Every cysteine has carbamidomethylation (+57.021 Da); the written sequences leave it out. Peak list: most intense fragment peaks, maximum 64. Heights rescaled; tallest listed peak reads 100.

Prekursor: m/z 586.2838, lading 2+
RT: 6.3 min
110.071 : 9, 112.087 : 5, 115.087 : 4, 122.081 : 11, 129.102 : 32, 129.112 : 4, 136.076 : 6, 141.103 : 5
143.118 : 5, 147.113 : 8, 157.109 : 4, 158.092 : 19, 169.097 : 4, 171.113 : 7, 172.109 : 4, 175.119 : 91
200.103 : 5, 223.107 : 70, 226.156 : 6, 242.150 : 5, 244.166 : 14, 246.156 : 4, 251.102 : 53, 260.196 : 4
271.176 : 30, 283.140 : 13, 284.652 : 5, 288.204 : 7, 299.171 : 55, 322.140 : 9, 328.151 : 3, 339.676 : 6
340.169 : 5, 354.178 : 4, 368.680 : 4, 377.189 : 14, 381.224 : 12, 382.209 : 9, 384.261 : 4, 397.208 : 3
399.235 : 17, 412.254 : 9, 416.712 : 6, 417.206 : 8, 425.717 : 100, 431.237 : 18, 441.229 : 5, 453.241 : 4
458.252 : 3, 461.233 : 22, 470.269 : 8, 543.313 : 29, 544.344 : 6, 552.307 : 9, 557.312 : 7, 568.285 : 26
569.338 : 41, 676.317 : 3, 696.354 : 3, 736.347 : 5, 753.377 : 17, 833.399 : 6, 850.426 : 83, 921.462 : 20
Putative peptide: SYAPGQHGQAR (prob. 0.99)
Mass error: +0.0 ppm
Bonds covered: 8 of 10
Order not shown by the fragments: S1-Y2, G8-Q9
Fragment assignments:
  110.07 H immonium
  112.09 R-NH3 immonium
  129.11 R immonium
  136.08 Y immonium
  141.10 AP-CO internal
  157.11 y1-H2O
  158.09 y1-NH3
  169.10 AP internal
  172.11 QA-CO internal
  175.12 y1
  200.10 QA internal
  223.11 a2
  246.16 y2
  251.10 b2
  283.14 PGQ internal
  284.65 y5^2+
  322.14 b3
  340.17 y6-NH3^2+
  354.18 APGQ internal
  368.68 y7-NH3^2+
  377.19 y7^2+
  417.21 y8-NH3^2+
  425.72 y8^2+
  431.24 y4
  461.23 y9^2+
  568.29 y5
  696.35 y6
  736.35 y7-NH3
  753.38 y7
  833.40 y8-NH3
  850.43 y8
  921.46 y9

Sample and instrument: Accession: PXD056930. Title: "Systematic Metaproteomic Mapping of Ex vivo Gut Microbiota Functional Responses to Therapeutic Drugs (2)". The sample: organism: human gut metagenome; material: feces (ex vivo cultured gut microbiota). Cleavage enzyme: trypsin. Instrument: Orbitrap Exploris 480, HCD.